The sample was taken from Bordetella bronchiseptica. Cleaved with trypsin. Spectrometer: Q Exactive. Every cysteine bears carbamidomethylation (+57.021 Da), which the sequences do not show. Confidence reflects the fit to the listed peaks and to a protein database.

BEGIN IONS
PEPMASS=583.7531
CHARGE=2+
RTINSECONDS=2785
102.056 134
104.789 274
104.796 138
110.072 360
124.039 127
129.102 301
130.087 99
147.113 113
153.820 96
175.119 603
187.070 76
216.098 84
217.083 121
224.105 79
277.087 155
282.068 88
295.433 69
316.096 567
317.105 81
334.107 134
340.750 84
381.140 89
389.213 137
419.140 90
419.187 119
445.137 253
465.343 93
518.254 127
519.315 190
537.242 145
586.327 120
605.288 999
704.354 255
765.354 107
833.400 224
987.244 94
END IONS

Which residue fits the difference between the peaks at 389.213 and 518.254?
The distance between the peaks is 129.041, which fits the residue mass of glutamate (E), 129.043.

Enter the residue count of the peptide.
Residues: 10.

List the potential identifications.
EGM[+15.9949]EVSEVDR, very high

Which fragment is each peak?
175.119 -> y1+, 389.213 -> y3+, 518.254 -> y4+, 605.288 -> y5+, 704.354 -> y6+, 833.400 -> y7+, 187.070 -> b2+, 334.107 -> b3+, 316.096 -> b3-H2O+, 445.137 -> b4-H2O+, 102.056 -> a1+, 217.083 -> int. SE, 277.087 -> int. M[+15.9949]E